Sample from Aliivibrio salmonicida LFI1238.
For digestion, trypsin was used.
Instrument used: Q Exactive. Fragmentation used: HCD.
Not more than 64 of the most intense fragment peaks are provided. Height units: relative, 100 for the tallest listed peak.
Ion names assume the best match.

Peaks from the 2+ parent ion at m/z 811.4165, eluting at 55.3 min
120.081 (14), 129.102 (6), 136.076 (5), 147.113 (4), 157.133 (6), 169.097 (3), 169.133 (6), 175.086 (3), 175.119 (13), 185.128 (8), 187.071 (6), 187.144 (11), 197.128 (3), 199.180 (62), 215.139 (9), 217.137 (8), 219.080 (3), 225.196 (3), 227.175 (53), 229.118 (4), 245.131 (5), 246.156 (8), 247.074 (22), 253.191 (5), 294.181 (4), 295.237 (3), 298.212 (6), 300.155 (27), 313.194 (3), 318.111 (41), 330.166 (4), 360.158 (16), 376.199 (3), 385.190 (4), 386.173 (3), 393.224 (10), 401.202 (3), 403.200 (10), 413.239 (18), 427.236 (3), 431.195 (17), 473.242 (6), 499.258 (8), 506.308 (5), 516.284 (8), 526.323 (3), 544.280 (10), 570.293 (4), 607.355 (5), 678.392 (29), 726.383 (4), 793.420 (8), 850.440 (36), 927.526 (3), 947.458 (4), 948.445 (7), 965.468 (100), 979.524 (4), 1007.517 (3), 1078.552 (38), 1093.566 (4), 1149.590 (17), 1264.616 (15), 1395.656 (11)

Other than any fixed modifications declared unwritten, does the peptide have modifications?
Yes, namely deamidation on N7.

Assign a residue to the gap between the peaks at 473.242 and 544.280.
With a residue mass of 71.037, alanine (A) matches the gap of 71.038.

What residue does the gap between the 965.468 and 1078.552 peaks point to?
The spacing comes out at 113.084. That corresponds to leucine or isoleucine (L/I), residue mass 113.084.

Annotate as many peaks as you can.
* 120.081 = Imm-F
* 157.133 = internal AL-CO
* 175.119 = y1+
* 185.128 = internal AL
* 187.071 = internal DA
* 187.144 = internal TL-CO
* 197.128 = internal TL-H2O
* 199.180 = a2+
* 215.139 = internal TL
* 217.137 = internal LM-CO
* 219.080 = internal MD-CO
* 227.175 = b2+
* 229.118 = internal LN[+0.9840]
* 245.131 = internal LM
* 246.156 = y2+
* 247.074 = internal MD
* 300.155 = internal DAL
* 318.111 = internal MDA
* 360.158 = internal LMD
* 376.199 = y3-NH3+
* 393.224 = y3+
* 401.202 = internal DATL
* 431.195 = internal LMDA
* 473.242 = b4+
* 506.308 = y4+
* 516.284 = a5+
* 544.280 = b5+
* 607.355 = y5+
* 678.392 = y6+
* 793.420 = y7+
* 850.440 = y8+
* 947.458 = y9-H2O+
* 948.445 = y9-NH3+
* 965.468 = y9+
* 1078.552 = y10+
* 1149.590 = y11+
* 1264.616 = y12+
* 1395.656 = y13+

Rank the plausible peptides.
LLMDALN[+0.9840]GDATLFAR
Match confidence: 0.99
Next best: none close

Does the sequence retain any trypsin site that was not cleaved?
No.

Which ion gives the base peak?
It is y9+ at m/z 965.468: the last 9 residues (NGDATLFAR), charge 1+.

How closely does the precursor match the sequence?
Taking 811.4163 as the calculated m/z, the error equals +0.2 ppm.